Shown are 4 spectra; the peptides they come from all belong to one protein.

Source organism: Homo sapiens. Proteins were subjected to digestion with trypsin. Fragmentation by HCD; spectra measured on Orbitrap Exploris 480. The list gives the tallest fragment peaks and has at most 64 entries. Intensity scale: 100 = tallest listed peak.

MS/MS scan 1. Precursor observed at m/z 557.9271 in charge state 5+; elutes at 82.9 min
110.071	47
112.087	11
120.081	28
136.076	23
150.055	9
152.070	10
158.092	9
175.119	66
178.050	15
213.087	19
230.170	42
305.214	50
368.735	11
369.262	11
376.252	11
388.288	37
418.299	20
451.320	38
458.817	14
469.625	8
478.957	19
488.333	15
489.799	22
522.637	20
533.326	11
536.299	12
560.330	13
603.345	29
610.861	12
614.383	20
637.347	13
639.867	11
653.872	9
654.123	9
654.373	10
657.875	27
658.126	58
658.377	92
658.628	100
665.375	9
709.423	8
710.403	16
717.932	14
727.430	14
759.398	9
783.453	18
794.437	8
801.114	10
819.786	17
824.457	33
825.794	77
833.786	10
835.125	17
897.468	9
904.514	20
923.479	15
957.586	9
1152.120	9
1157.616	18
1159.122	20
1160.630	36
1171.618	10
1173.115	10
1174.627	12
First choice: [+304.2071]-K[+304.2071]VRPSEEMLELEK[+304.2071]ER - confident
Peak annotations:
mz,ion
112.087,immonium R-NH3
158.092,y1-NH3
175.119,y1
305.214,intact tag
368.735,y3^2
369.262,b1^2
478.957,b7^3
488.333,b3-NH3^2
489.799,y5^2
522.637,b8^3
560.330,b9^3
603.345,b10^3
610.861,y7^2
709.423,b7-NH3^2
717.932,b7^2
783.453,b8^2
897.468,y12^2
904.514,b10^2

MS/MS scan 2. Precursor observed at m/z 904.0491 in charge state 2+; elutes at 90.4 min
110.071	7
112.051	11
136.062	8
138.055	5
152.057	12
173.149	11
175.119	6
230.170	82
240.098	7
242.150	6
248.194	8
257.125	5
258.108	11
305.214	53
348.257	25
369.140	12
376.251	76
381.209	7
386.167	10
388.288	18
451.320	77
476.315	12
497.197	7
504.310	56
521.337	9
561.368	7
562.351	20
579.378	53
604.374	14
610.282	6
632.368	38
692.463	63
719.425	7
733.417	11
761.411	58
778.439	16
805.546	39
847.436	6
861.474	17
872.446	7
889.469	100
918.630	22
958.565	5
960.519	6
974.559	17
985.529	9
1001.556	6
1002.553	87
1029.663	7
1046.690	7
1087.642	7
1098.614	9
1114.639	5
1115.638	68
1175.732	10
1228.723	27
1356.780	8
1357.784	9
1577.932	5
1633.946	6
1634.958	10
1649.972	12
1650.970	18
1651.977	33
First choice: [+304.2071]-AQQEQLLLQK[+304.2071] - confident
Peak annotations:
mz,ion
240.098,internal QE-H2O
242.150,internal QL
257.125,internal QQ
258.108,internal QE
305.214,intact tag
348.257,a1
376.251,b1
386.167,internal QQE
451.320,y1
476.315,a2
504.310,b2
561.368,y2-H2O
562.351,y2-NH3
579.378,y2
604.374,a3
632.368,b3
692.463,y3
733.417,a4
761.411,b4
805.546,y4
861.474,a5
872.446,b5-NH3
889.469,b5
918.630,y5
974.559,a6
985.529,b6-NH3
1002.553,b6
1029.663,y6-NH3
1046.690,y6
1087.642,a7
1098.614,b7-NH3
1115.638,b7
1175.732,y7
1228.723,b8
1356.780,b9
1357.784,b9 isotope

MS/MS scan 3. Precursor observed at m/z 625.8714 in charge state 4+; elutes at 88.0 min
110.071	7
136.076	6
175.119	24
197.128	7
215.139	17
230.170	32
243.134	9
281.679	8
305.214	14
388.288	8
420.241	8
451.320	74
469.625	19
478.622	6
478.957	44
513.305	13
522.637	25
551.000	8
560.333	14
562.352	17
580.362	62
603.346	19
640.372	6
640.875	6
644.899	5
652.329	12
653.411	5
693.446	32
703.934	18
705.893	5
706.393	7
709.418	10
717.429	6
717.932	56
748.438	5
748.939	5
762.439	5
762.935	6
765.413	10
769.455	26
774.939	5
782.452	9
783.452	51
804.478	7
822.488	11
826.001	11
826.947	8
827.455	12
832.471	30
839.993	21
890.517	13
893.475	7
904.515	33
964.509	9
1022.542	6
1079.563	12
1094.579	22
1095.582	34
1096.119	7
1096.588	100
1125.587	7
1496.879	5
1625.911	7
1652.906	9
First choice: [+304.2071]-K[+304.2071]VRPSEEMLELEK[+304.2071] - confident
Peak annotations:
mz,ion
215.139,internal LE-CO
243.134,internal LE
281.679,y2-H2O^2
305.214,intact tag
451.320,y1
478.957,b7^3
522.637,b8^3
560.333,b9^3
562.352,y2-H2O
580.362,y2
603.346,b10^3
644.899,b6-NH3^2
653.411,b6^2
693.446,y3
709.418,b7-NH3^2
717.932,b7^2
774.939,b8-NH3^2
783.452,b8^2
804.478,y4-H2O
822.488,y4
839.993,b9^2
904.515,b10^2
Likely also present: [+304.2071]-DTMLQALR (2+), giving y1 175.119, b3 652.329, b4 765.413, y7 832.471, b5 893.475, b6 964.509

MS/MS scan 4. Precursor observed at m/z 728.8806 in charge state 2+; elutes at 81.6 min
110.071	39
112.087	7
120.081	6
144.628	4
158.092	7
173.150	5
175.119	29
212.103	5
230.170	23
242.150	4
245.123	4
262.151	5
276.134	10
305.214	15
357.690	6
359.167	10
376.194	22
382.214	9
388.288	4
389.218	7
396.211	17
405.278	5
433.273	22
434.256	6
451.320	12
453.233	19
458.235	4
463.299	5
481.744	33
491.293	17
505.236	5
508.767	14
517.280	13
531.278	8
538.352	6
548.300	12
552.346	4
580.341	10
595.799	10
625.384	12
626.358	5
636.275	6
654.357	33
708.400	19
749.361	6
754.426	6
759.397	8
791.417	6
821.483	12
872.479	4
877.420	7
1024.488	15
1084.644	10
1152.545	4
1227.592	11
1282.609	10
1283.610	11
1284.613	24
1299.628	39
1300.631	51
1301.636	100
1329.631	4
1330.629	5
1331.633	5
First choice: [+304.2071]-QFQLMENSR - confident
Peak annotations:
mz,ion
112.087,immonium R-NH3
120.081,immonium F
158.092,y1-NH3
175.119,y1
245.123,y2-NH3
262.151,y2
305.214,intact tag
359.167,y3-NH3
376.194,y3
389.218,internal FQL
405.278,a1
433.273,b1
505.236,y4
552.346,a2
580.341,b2
636.275,y5
708.400,b3
749.361,y6
821.483,b4
877.420,y7
1024.488,y8
Likely also present: [+304.2071]-ENPNLVMPPK[+304.2071]PADR (3+), giving y4 458.235, b2 548.300, b4 759.397, b5 872.479, y7 1084.644

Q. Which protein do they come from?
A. PALM2-AKAP2 fusion protein (PALM2AKAP2, Q9Y2D5).

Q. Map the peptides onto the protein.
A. KVRPSEEMLELEK (439-451), KVRPSEEMLELEKER (439-453), AQQEQLLLQK (504-513), QFQLMENSR (560-568).

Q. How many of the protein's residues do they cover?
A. Together they cover 34 out of 1103 residues (3%).